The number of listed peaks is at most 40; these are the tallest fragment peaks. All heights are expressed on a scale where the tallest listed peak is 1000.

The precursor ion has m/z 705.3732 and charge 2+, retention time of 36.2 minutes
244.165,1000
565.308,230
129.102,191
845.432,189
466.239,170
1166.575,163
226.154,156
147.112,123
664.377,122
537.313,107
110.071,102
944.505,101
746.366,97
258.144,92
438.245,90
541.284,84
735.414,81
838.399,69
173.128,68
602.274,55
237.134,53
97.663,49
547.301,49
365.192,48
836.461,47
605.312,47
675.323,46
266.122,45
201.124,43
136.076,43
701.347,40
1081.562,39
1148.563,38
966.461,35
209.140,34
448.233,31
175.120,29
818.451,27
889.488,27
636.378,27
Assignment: SLGAHVVATAGSDPK
Match confidence: very strong
PTMs: none
Calculated monoisotopic mass: 1408.7310 Da
Mass error: +0.6 ppm
Explained intensity: 92%
Bond coverage: 10 of 14
Observed mass: 1408.732 Da
What each peak is:
y1 147.112
y2 244.165
y7 675.323
y8 746.366
y9 845.432
y10 944.505
y11 1081.562
y11 2+ 541.284
y13 2+ 605.312
b2 201.124
b3 258.144
b5 466.239
b6 565.308
b7 664.377
b8 735.414
b9 836.461
b13 1166.575
y1-H2O 129.102
y2-H2O 226.154
b5-H2O 448.233
b6-H2O 547.301
b9-H2O 818.451
b10-H2O 889.488
b13-H2O 1148.563
a2 173.128
a5 438.245
a6 537.313
a7 636.378
internal HV-CO 209.140
internal HV 237.134
internal GAH 266.122
internal GAHV 365.192
immonium H 110.071

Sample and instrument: Sample details: organism: Homo sapiens; material: dental calculus (archaeological). The enzyme used for digestion was trypsin. Spectra were recorded on Q Exactive Plus using HCD fragmentation.